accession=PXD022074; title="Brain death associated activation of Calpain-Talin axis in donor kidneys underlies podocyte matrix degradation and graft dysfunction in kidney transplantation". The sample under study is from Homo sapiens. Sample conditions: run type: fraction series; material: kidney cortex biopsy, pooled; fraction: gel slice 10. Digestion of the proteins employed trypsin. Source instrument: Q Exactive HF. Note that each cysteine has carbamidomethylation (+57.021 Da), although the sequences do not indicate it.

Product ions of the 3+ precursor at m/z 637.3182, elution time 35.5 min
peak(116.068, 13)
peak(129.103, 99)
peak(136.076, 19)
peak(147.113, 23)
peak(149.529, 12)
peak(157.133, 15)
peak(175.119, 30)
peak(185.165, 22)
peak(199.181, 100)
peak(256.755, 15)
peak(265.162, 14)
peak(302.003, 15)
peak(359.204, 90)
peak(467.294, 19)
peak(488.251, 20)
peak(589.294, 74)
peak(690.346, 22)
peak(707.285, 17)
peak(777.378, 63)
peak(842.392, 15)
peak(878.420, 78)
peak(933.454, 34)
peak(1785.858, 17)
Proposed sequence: LLCGKETMVTSTTEPSR
Estimated probability: 99%
Formula: C78H136N22O29S2
Mass error: +2.2 ppm
Matched intensity: 64%
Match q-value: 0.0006
Precursor neutral mass: 1908.933 Da
Residues whose order the peaks leave open: C3-M8, P15-S16
Identified fragments:
- y1, 175.119
- a2, 199.181
- y3, 359.204
- y4, 488.251
- y5, 589.294
- y6, 690.346
- y7, 777.378
- y15 2+, 842.392
- y8, 878.420
- b8, 933.454